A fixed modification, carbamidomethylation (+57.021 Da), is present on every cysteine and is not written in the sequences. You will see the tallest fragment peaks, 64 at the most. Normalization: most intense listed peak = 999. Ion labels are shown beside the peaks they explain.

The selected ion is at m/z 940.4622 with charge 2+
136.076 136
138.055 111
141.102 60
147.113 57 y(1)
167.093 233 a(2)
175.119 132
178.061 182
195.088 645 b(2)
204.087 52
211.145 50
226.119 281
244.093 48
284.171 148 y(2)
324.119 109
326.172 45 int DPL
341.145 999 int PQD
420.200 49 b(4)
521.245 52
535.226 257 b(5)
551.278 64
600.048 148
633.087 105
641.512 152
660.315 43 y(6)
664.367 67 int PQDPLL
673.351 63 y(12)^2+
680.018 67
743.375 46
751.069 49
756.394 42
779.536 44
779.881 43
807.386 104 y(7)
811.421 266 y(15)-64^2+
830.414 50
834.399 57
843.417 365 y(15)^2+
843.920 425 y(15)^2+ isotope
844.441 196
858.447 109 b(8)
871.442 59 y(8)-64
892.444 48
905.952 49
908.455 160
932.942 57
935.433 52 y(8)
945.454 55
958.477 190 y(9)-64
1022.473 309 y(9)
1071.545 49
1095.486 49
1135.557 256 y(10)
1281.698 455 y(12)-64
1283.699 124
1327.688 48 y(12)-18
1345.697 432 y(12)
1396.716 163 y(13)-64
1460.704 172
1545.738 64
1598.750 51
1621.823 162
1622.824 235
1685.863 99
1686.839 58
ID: GHPQDPLLSQFSAM[Oxidation]AHK
ID confidence: 99%
Modifications: oxidation on M14 | Formula: C82H126N24O25S | Monoisotopic mass: 1878.9047 Da | Error: +2.8 ppm | Intensity explained: 61% | Cleavages seen: 10 of 16 | From protein: Gem-associated protein 4 (GEMIN4, P57678) | Protein positions: 172-188 | Taxon: Homo sapiens | Order not fixed by the main ion series: G1-H2, P3-Q4, P6-L7, S12-A15

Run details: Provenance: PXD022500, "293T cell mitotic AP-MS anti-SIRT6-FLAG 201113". The sample was obtained from Homo sapiens. The sample: strain: HEK293T; material: cells; treatment: paclitaxel (mitotic arrest); time: mitosis; medium: DMEM with 10% fetal bovine serum; extract: anti-FLAG immunoprecipitation, in-gel digest. The digesting enzyme was trypsin. The measurements used Q Exactive HF as the mass spectrometer and HCD for fragmentation.